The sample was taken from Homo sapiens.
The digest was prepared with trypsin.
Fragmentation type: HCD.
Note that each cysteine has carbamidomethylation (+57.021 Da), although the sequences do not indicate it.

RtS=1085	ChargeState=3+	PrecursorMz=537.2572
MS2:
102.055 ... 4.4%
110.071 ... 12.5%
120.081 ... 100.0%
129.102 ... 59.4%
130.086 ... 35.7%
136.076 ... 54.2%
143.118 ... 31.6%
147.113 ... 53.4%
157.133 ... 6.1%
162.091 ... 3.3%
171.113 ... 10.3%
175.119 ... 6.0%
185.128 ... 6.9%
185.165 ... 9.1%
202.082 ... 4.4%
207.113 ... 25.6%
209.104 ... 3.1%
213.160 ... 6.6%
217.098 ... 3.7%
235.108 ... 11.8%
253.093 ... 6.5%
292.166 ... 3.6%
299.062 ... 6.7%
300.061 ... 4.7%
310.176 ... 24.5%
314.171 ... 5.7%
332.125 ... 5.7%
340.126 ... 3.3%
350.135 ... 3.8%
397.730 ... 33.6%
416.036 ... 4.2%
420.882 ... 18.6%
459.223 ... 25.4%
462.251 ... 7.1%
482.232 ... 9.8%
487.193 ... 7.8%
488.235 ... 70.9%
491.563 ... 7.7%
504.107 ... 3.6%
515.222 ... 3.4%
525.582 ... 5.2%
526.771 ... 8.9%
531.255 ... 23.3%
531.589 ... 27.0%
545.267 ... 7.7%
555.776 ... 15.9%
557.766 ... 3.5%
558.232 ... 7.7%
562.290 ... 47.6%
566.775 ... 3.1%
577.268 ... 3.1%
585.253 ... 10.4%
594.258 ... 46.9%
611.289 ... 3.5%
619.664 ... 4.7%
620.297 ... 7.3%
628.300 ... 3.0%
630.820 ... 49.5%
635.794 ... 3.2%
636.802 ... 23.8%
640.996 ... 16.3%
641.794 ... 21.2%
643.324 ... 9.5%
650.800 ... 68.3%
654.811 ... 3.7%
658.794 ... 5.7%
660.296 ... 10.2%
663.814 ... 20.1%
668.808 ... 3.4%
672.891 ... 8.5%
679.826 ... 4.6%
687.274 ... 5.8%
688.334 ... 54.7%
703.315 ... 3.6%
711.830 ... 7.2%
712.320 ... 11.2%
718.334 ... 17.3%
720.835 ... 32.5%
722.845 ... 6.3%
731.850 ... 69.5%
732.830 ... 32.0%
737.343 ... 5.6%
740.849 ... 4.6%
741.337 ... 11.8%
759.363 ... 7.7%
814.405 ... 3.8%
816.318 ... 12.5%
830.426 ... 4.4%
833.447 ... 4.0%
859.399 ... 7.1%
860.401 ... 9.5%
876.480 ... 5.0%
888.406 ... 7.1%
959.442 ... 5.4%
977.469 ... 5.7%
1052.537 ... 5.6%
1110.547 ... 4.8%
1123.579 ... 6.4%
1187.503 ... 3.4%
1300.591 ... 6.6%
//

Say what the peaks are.
y1 at 147.113, y2 at 310.176, y7^2 at 397.730, y8^2 at 462.251, y9 at 1052.537, y9^2 at 526.771, y10 at 1123.579, y10^2 at 562.290, y11^2 at 630.820, y11^3 at 420.882, y12^2 at 688.334, y12^3 at 459.223, y13^2 at 731.850, y13^3 at 488.235, b2 at 235.108, b3 at 350.135, b4 at 487.193, b5 at 558.232, b6 at 687.274, b7 at 816.318, b9^2 at 515.222, b11 at 1187.503, b11^2 at 594.258, b12 at 1300.591, b12^2 at 650.800, y1-18 at 129.102, y1-17 at 130.086, y2-18 at 292.166, y12-17^2 at 679.826, y13-18^2 at 722.845, b2-18 at 217.098, b3-18 at 332.125, b11-18^2 at 585.253, b12-18^2 at 641.794, a2 at 207.113, precursor-18^3 at 531.255, internal HA at 209.104, internal DH at 253.093, internal SDH at 340.126, E immonium at 102.055, H immonium at 110.071, F immonium at 120.081, Y immonium at 136.076, precursor-18^3 M+1 at 531.589

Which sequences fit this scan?
FSDHAEEGRASIYK (99%)